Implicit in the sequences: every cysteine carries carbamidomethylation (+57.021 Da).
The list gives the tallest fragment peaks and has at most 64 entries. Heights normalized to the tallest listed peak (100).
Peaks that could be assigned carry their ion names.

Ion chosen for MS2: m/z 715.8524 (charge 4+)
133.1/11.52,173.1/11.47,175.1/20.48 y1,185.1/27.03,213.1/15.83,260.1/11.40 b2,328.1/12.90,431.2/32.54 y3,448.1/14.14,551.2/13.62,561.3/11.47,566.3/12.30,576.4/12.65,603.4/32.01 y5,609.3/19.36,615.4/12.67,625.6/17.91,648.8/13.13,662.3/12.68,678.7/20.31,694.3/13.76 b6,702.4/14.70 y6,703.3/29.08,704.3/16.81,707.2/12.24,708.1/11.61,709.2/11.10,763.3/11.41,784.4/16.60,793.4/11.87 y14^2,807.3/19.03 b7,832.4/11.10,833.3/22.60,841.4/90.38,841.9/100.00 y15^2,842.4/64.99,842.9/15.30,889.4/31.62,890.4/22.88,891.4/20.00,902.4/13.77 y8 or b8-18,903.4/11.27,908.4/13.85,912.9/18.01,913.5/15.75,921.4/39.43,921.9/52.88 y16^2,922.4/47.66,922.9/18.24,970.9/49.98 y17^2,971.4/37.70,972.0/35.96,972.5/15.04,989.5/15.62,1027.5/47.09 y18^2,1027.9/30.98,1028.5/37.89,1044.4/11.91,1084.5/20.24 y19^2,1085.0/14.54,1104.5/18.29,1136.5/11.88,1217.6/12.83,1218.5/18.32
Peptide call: VCGDDFLLVCPGVRPSWAEVGDQKR - very high
Chemical formula: C124H194N36O38S2
Theoretical neutral mass: 2859.3796 Da
Protein's organism: Trichodesmium erythraeum
Observed mass: 2859.380 Da

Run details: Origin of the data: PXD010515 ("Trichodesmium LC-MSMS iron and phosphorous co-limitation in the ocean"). Sample species: Trichodesmium erythraeum IMS101. Experimental condition: strain: IMS101. The protease here was trypsin. Data acquired on Orbitrap Fusion. Fragment m/z values are accurate only to about 0.5.